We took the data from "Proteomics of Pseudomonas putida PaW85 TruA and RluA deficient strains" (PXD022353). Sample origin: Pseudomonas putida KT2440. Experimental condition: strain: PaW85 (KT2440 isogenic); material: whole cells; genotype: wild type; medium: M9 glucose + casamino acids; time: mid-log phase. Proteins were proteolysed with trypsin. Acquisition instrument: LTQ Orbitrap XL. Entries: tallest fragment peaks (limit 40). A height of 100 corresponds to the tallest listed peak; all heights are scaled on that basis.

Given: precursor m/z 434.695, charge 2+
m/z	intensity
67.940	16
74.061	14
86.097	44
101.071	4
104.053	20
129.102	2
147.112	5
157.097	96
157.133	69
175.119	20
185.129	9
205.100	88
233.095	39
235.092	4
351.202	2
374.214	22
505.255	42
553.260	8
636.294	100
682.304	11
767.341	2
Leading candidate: TMMMAQR
Certainty: very high
Modified residues: none
Theoretical neutral mass: 867.3765 Da
Matched intensity: 57%
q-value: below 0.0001
Precursor neutral mass: 867.375 Da
Stretches of unproven order: A5-Q6
Assignments:
636.294,y5
205.100,a2
505.255,y4
233.095,b2
374.214,y3
104.053,imm M
175.119,y1
74.061,a1
101.071,imm Q
767.341,y6